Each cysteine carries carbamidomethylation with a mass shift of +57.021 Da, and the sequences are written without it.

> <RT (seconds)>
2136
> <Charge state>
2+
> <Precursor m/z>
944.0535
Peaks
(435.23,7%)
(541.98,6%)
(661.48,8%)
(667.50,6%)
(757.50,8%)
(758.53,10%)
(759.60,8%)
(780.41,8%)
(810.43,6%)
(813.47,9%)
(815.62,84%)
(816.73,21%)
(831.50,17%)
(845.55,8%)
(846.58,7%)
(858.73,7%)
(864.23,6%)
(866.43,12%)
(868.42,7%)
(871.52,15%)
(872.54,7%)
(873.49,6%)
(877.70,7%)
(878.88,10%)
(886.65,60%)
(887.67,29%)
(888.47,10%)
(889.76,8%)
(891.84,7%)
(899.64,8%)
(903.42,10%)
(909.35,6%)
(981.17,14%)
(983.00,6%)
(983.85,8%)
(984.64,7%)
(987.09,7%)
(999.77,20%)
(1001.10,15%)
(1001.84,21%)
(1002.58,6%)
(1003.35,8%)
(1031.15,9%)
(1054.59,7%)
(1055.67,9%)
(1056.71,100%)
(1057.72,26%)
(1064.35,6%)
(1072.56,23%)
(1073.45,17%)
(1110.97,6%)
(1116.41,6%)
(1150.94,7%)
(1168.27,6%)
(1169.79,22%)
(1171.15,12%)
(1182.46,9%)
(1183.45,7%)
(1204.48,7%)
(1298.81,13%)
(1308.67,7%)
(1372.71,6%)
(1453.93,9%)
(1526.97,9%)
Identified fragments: b7-H2O+ 813.47, y7+ 815.62, y7+ iso1 816.73, b7+ 831.50, b8-NH3+ 871.52, b8-NH3+ iso1 872.54, y8+ 886.65, y8+ iso1 887.67, y9+ 999.77, b10-H2O+ 1054.59, b10-NH3+ 1055.67, y10+ 1056.71, y10+ iso1 1057.72, b10+ 1072.56, b10+ iso1 1073.45, y11+ 1169.79, y12+ 1298.81
Ranked matches:
1. QLEAFELGLAPIAVFLR	99%
Precursor error: +13.7 ppm; Bonds covered: 6 of 16; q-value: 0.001; Protein: Dystonin (Dst, Q91ZU6); Position in protein: 3360-3376; Protein's organism: Mus musculus; Order taken from the database: Q1-F5, P11-R17

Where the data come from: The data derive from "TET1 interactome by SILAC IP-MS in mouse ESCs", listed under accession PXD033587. The analysed material came from Mus musculus. Recorded for this sample: material: embryonic stem cells; silac mix: empty vector IP (light) vs Tet1 FLAG IP (heavy). For digestion, trypsin was used. The spectra come from LTQ Orbitrap Velos, and fragmentation was by CID. Fragments were measured at unit resolution, so match them within 0.5 m/z.